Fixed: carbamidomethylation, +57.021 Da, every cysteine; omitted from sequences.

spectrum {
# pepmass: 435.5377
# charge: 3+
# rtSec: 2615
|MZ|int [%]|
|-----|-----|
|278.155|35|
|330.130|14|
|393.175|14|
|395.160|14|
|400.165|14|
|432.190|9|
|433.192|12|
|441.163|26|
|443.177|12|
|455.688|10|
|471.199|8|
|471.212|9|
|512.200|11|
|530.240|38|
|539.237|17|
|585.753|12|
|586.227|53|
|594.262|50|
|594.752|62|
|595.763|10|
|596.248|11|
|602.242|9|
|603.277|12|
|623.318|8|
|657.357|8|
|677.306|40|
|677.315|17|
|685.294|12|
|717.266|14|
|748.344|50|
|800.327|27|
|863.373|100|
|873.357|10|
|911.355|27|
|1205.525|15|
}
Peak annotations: y2 (278.155), internal-DVD (330.130), y3 (393.175), internal-FHD (400.165), y7(2+) (432.190), internal-DAFH (471.199), y4 (530.240), y9(2+) (539.237), y10-18(2+) (594.262), y10-17(2+) (594.752), y5 (677.306), y6 (748.344), y7 (863.373), y10 (1205.525)
ID: VQDVDAFHDMK (prob. 0.99)
Elemental formula: C56H85N15O19S | Mass error: +3.5 ppm | Explained intensity: 59% | Measured neutral mass: 1303.591 Da | Order not shown by the fragments: D3-V4, M10-K11

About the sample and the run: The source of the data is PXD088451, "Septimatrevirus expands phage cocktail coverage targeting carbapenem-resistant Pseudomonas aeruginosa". Enzyme used for proteolysis: trypsin. Acquisition was done on timsTOF HT.